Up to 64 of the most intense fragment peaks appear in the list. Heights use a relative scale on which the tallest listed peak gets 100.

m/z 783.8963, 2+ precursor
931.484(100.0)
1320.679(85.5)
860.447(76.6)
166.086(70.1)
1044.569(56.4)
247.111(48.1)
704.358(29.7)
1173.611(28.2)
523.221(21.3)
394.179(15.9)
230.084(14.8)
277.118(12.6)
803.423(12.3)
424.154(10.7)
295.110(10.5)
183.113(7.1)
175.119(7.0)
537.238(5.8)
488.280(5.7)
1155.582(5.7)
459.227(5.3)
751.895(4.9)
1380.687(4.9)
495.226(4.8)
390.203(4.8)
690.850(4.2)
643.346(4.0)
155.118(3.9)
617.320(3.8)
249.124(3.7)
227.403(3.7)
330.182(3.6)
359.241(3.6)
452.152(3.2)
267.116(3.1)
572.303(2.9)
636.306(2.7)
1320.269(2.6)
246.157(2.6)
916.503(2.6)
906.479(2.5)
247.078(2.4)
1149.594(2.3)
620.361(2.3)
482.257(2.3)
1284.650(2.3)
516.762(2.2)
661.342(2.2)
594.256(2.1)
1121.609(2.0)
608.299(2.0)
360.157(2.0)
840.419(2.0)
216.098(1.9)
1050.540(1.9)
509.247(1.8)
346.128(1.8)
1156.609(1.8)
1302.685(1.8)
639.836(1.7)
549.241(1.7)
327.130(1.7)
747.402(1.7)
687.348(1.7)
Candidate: VM[Oxidation]FEIAGVSEEIAR
How sure: high, 99%
Molecular formula: C68H111N17O23S; Error: +1.3 ppm; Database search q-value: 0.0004; Protein match: Large ribosomal subunit protein uL16 (rplP, Q04MM9); Protein positions: 102-115; Species: Streptococcus pneumoniae; Neutral mass: 1565.778 Da; Order not shown by the fragments: V1-M2
Peak assignments:
931.484(100.0) y9
1320.679(85.5) y12
860.447(76.6) y8
166.086(70.1) unknown
1044.569(56.4) y10
247.111(48.1) b2
704.358(29.7) y6
1173.611(28.2) y11
523.221(21.3) b4
394.179(15.9) b3
230.084(14.8) unknown
277.118(12.6) int. FE
803.423(12.3) y7
424.154(10.7) int. M[Oxidation]FE
295.110(10.5) int. M[Oxidation]F
183.113(7.1) b2-CH4SO
175.119(7.0) y1
537.238(5.8) int. M[Oxidation]FEI
488.280(5.7) y4
1155.582(5.7) unknown
459.227(5.3) b4-CH4SO
751.895(4.9) precursor-CH4SO++
1380.687(4.9) unknown
495.226(4.8) a4
390.203(4.8) int. FEI
690.850(4.2) unknown
643.346(4.0) b6-CH4SO
155.118(3.9) unknown
617.320(3.8) y5
249.124(3.7) int. FE-CO
227.403(3.7) unknown
330.182(3.6) b3-CH4SO
359.241(3.6) y3
452.152(3.2) unknown
267.116(3.1) int. M[Oxidation]F-CO
572.303(2.9) b5-CH4SO
636.306(2.7) b5
1320.269(2.6) unknown
246.157(2.6) y2
916.503(2.6) unknown
906.479(2.5) unknown
247.078(2.4) unknown
1149.594(2.3) unknown
620.361(2.3) unknown
482.257(2.3) unknown
1284.650(2.3) unknown
516.762(2.2) unknown
661.342(2.2) unknown
594.256(2.1) unknown
1121.609(2.0) unknown
608.299(2.0) unknown
360.157(2.0) unknown
840.419(2.0) unknown
216.098(1.9) unknown
1050.540(1.9) unknown
509.247(1.8) unknown
346.128(1.8) unknown
1156.609(1.8) unknown
1302.685(1.8) unknown
639.836(1.7) unknown
549.241(1.7) unknown
327.130(1.7) unknown
747.402(1.7) unknown
687.348(1.7) unknown

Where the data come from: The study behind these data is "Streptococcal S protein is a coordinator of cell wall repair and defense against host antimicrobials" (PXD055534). Sample source (organism): Streptococcus pneumoniae D39. Recorded for this sample: strain: D39; material: cell lysate; medium: C+Y medium; time: exponential phase (OD600 0.2); extract: GFP-Trap pull-down. Protein digestion was performed with trypsin. Spectra were acquired on Orbitrap Exploris 480.